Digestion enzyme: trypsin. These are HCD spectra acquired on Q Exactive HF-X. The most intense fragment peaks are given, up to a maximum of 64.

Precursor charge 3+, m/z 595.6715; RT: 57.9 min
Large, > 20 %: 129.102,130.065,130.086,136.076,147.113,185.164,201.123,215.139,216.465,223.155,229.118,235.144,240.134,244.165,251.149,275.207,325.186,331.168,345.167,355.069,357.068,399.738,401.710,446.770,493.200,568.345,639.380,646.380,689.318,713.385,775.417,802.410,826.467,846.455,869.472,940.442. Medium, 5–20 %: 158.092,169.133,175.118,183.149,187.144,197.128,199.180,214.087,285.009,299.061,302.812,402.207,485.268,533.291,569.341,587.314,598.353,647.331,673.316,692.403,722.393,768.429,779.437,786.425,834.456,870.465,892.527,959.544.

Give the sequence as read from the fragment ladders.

The precursor m/z of 595.6715 at charge 3+ translates to a neutral mass of 1783.993 Da.

y series, C-terminal end first, starting from the mass of water plus a proton (19.018):
y1 147.113: +128.095 = K
y2 275.207: +128.094 = K
y4 533.291: +258.084 = perhaps E + E
y5 646.380: +113.089 = L/I
y6 775.417: +129.037 = E
y7 846.455: +71.038 = A
y8 959.544: +113.089 = L/I
Remaining mass between the last y ion and MH+: 825.46 = an open gap

b series | from N-terminus | start H+ (1.007):
b2 229.118: +228.111 = a mass that would fit D + L/I, or E + V, or M + P
b 713.385: +484.267 = an open gap
b 826.467: +113.082 = L/I

These steps get as far as [gap 228.111][gap 484.267]LLAEL[gap 258.084]KK, leaving the gaps open. Any L could be I.

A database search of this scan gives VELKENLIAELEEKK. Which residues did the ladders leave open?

228.111 Da is VE, whose residues add up to 228.111.
484.267 Da is LKEN, whose residues add up to 484.265.
258.084 Da is EE, whose residues add up to 258.085.
The peptide's calculated mass is 1783.993 Da.

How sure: almost certain
What each peak is:
m/z 147.113: y1
m/z 275.207: y2
m/z 533.291: y4
m/z 646.380: y5
m/z 775.417: y6
m/z 846.455: y7
m/z 959.544: y8
m/z 229.118: b2
m/z 713.385: b6
m/z 826.467: b7
m/z 129.102: y1-H2O
m/z 130.086: y1-NH3
m/z 834.456: y14-H2O++
m/z 201.123: a2
m/z 485.268: internal-LKEN